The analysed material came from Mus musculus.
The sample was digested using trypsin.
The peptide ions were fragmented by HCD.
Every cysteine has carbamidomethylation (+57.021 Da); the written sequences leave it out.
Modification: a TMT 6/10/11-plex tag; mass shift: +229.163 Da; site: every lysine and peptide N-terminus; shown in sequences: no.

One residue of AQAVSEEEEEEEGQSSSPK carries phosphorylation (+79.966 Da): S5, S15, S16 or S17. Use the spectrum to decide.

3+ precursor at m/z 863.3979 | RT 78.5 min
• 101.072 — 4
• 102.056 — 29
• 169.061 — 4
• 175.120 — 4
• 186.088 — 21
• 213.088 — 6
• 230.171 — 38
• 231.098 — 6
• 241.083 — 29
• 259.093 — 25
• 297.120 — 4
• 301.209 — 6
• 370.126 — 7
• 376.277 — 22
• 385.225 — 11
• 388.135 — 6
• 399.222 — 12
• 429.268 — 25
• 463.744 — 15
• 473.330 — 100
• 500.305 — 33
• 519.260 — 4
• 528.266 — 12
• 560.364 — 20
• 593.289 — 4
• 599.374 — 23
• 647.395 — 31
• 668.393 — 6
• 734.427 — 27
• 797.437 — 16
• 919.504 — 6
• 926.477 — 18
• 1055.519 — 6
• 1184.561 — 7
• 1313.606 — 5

A fit to y5 at 734.427 and y7 at 919.504 is obtained with S5 and not with S15. y4 at 647.395, y5 at 734.427 and y7 at 919.504 will fit S5 but will not fit S16. Take y3 at 560.364, y4 at 647.395 and y5 at 734.427: this evidence fits S5 and not S17. Answer: S5 (AQAVS[Phospho]EEEEEEEGQSSSPK).

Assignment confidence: very strong
Fragment assignments: y1 +K = 376.277 | y2 +P = 473.330 | y3 +S = 560.364 | y4 +S = 647.395 | y5 +S = 734.427 | y7 +GQ = 919.504 | b1 +A = 301.209 | b2 +Q = 429.268 | b3 +A = 500.305 | b4 +V = 599.374 | b5-H3PO4 = 668.393 | b6-H3PO4 = 797.437 | b7-H3PO4 = 926.477 | b8-H3PO4 = 1055.519 | b9-H3PO4 = 1184.561 | b10-H3PO4 = 1313.606 | internal-GQ = 186.088 | internal-EE-CO = 231.098 | internal-EE-H2O = 241.083 | internal-EE = 259.093 | internal-EEE-H2O = 370.126 | internal-EEE = 388.135 | immonium Q = 101.072 | immonium E = 102.056 | cleaved tag = 230.171